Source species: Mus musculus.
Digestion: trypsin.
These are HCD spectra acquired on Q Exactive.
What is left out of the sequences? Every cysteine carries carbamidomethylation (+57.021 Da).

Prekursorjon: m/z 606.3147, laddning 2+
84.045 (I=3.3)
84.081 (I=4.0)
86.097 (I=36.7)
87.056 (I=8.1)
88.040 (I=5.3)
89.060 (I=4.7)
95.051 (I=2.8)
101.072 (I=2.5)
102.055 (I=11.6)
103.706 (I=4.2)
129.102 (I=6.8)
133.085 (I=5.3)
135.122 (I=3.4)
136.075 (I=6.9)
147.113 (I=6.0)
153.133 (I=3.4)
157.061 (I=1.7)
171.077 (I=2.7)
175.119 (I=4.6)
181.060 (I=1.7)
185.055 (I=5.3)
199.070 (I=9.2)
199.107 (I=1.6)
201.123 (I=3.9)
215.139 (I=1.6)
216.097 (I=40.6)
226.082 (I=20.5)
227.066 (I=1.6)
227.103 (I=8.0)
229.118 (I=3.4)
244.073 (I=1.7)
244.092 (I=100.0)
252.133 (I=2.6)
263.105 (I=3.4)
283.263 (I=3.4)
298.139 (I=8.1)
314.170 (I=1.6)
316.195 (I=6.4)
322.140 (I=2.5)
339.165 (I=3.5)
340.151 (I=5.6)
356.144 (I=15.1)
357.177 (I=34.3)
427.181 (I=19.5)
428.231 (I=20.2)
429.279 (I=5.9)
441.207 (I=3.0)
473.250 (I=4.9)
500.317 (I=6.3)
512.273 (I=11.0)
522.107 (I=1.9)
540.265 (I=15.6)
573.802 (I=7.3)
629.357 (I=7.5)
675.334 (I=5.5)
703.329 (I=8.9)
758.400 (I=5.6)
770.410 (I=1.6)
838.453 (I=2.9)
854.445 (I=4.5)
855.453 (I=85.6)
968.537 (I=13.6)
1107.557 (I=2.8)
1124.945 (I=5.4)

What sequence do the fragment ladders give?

A neutral mass of 1210.615 Da follows from the precursor at m/z 606.3147 with charge 2+.

y series from the C-terminal end, starting value H2O + H+ (19.018):
y1 153.133: +134.115 = K(+6.02)
y2 316.195: +163.062 = Y
y3 429.279: +113.084 = L/I
y4 500.317: +71.038 = A
y5 629.357: +129.040 = E
y6 758.400: +129.043 = E
y7 855.453: +97.053 = P
y8 968.537: +113.084 = L/I
From the final y ion to the full peptide (MH+): 243.09 = maybe D + Q, or E + N, or G + W; order not shown

Take a proton (1.007) as the start and read the b series from the N-terminus:
b2 244.092: +243.085 = maybe D + Q, or E + N, or G + W; order not shown
b3 357.177: +113.085 = L/I

So far the sequence reads [gap 243.085]LPEEALYK(+6.02), with masses in place of the unread parts. L = Leu or Ile.

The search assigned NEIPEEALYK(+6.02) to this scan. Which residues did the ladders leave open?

- NE: calculated 243.086, observed 243.085
Peptide mass: 1210.618 Da (calculated).

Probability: 0.99
Annotated peaks:
244.09	b2
855.45	y7
216.10	a2
86.10	imm(L/I)
357.18	b3
226.08	b2-H2O
428.23	y7²⁺
427.18	int(PEEA)
540.27	int(PEEAL)
356.14	int(PEE)
968.54	y8
102.06	imm(E)
703.33	int(PEEALY)
87.06	a1
227.10	int(PE)
629.36	y5
136.08	imm(Y)
316.20	y2
500.32	y4
429.28	y3
340.15	b3-NH3
758.40	y6
339.17	b3-H2O
153.13	y1
135.12	y1-H2O
84.05	imm(E-H2O)
314.17	int(EAL)
227.07	b2-NH3
199.11	int(PE-CO)